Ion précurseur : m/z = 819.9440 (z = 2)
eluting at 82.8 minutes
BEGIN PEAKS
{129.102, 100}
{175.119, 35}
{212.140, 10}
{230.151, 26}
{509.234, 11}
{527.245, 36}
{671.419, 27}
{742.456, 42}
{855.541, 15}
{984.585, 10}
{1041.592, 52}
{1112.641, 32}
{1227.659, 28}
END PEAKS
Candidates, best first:
1) [-17.0265]-QATKDAGEIAGLNVLR (confidence 99%)
Modified residues: cyclisation to pyroglutamate on the N-terminus; Theoretical neutral mass: 1637.8737 Da; Mass error: -0.1 ppm; Cleavages seen: 7 of 15; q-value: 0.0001; Measured neutral mass: 1637.873 Da
Marked peaks:
y1 +R	175.119
y6	671.419
y7 +A	742.456
y8 +I	855.541
y9 +E	984.585
y11 +AG	1112.641
y12 +D	1227.659
b5	527.245
b5-H2O	509.234
TK-H2O internal	212.140
TK internal	230.151

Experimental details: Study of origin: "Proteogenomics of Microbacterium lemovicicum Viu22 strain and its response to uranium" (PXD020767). Derived from Microbacterium sp. LEw-1055. The sample: strain: Viu22. Digest: trypsin. The mass spectrometer used for acquisition was Q Exactive HF.